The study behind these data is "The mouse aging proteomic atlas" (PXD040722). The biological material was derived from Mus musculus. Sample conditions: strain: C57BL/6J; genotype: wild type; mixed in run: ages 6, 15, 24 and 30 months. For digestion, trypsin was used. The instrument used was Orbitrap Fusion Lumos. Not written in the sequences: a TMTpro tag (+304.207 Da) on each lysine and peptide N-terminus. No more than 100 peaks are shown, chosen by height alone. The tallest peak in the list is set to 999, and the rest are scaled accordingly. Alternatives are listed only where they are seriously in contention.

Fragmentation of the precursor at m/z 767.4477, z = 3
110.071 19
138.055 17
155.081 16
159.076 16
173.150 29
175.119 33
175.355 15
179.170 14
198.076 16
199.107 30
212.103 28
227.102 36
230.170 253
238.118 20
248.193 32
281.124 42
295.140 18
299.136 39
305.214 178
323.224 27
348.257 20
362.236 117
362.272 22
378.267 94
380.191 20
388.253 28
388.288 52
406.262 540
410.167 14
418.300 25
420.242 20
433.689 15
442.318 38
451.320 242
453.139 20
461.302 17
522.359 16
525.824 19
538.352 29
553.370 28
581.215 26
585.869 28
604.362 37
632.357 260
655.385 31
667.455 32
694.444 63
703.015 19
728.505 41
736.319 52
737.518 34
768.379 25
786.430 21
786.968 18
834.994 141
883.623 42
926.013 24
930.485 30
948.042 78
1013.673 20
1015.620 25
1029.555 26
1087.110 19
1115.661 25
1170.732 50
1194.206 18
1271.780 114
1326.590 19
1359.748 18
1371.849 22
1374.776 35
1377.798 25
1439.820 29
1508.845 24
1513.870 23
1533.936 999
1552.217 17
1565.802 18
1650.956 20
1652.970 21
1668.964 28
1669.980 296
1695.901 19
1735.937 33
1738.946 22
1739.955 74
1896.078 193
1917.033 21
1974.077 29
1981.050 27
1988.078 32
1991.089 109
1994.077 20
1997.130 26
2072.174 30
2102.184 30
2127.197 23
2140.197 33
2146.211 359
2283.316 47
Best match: TPEPGGSVTGTEKK (confidence 0.99)
Modified residues: only the fixed ones
Monoisotopic mass: 2299.3205 Da
Error: +0.3 ppm
Intensity explained: 32%
Precursor neutral mass: 2299.321 Da
Annotated peaks: {"451.32": "y1", "883.62": "y2", "442.32": "y2++", "1170.73": "y5", "585.87": "y5++", "1271.78": "y6", "1668.96": "y11", "834.99": "y11++", "948.04": "y13++", "406.26": "b1", "632.36": "b3", "786.43": "b5", "930.49": "b7", "1029.56": "b8", "1650.96": "y11-H2O", "378.27": "a1", "604.36": "a3", "212.10": "internal PGG", "299.14": "internal PGGS", "305.21": "intact tag"}